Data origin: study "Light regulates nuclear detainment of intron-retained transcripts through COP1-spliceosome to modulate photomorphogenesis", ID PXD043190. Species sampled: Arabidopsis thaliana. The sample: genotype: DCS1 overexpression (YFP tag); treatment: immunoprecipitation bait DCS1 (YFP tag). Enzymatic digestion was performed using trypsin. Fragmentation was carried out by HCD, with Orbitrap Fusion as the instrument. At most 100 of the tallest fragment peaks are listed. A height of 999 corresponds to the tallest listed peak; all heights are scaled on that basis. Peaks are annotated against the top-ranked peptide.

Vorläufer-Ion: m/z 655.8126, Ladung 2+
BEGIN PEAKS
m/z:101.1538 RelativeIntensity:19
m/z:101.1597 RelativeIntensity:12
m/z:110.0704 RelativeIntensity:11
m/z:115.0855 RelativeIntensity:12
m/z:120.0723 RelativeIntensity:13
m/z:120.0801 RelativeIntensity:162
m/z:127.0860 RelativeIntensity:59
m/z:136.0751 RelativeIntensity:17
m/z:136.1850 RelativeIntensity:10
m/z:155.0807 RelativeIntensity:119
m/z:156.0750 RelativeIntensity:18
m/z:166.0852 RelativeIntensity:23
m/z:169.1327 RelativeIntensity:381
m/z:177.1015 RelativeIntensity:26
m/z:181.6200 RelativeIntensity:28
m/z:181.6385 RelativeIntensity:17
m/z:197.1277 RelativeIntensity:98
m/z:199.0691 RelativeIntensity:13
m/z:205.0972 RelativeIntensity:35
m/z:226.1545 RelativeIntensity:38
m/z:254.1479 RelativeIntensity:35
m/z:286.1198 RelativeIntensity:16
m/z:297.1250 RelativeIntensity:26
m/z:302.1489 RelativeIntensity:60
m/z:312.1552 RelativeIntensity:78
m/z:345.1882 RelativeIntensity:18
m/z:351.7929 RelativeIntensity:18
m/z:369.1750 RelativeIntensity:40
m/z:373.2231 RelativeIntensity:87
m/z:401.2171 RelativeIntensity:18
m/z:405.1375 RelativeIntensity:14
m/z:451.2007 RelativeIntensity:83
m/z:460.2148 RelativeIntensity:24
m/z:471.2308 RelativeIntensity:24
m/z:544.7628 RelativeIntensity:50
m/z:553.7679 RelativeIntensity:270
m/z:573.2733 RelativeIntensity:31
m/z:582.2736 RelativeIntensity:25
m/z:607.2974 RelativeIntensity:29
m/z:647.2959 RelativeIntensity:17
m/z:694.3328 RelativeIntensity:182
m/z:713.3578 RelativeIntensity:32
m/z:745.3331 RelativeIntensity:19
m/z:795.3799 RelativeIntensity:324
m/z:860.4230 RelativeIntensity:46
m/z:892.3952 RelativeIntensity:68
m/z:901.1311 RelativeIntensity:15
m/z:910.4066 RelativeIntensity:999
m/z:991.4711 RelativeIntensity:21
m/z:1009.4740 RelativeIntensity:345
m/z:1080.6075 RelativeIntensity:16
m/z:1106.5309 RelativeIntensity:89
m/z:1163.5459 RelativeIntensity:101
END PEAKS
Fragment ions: imm(F) at 120.08 | internal GP-CO at 127.09 | internal GP at 155.08 | y1 at 166.09 | internal PV-CO at 169.13 | a2 at 177.10 | internal PV at 197.13 | b2 at 205.10 | internal GPV at 254.15 | internal PGM at 286.12 | y2 at 297.13 | b3 at 302.15 | internal PVD at 312.16 | internal TSR at 345.19 | internal GPVD at 369.18 | a4 at 373.22 | b4 at 401.22 | y4 at 451.20 | internal DTSR at 460.21 | y10-H2O²⁺ at 544.76 | y10²⁺ at 553.77 | b11²⁺ at 573.27 | y11²⁺ at 582.27 | y5 at 607.30 | parent-NH3²⁺ at 647.30 | y6 at 694.33 | y7 at 795.38 | b8 at 860.42 | y8-H2O at 892.40 | y8 at 910.41 | y9-H2O at 991.47 | y9 at 1009.47 | y10 at 1106.53 | y11 at 1163.55
Proposed sequence: FGPVDTSRPGMF - 0.99
Chemical formula: C59H87N15O17S | Theoretical neutral mass: 1309.6125 Da | Precursor mass error: -1.4 ppm | Backbone bonds with an ion: 10 of 11 | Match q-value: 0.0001 | Observed mass: 1309.611 Da | Stretches of unproven order: P9-G10